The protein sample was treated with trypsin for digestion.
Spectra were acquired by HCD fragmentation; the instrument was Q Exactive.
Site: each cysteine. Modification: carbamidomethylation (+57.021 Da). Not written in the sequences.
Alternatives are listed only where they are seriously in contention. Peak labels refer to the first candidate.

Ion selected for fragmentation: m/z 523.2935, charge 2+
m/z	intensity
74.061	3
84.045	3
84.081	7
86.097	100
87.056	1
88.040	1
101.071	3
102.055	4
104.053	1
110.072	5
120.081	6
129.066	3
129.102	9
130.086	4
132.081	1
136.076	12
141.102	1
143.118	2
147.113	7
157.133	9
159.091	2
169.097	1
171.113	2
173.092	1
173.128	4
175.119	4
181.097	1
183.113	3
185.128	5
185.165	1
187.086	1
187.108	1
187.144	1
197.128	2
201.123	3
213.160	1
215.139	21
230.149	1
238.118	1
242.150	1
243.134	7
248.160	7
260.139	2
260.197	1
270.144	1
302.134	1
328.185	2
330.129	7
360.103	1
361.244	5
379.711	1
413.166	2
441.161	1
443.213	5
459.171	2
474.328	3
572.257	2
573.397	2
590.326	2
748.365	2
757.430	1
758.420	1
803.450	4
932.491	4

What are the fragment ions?
mz,ion
147.113,y1 +K
248.160,y2 +T
361.244,y3 +I
474.328,y4 +L
573.397,y5 +V
803.450,y7 +DD
932.491,y8 +E
243.134,b2 +IE
572.257,b5 +DDV
129.102,y1-H2O
130.086,y1-NH3
230.149,y2-H2O
215.139,a2
185.165,int VL-CO
213.160,int VL
328.185,int DVL
330.129,int DDV
360.103,int EDD
443.213,int DDVL
459.171,int EDDV
74.061,imm T
84.045,imm E-H2O
84.081,imm K-NH3
86.097,imm L/I
88.040,imm D
102.055,imm E

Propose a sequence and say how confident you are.
IEDDVLITK
Reliability: 0.99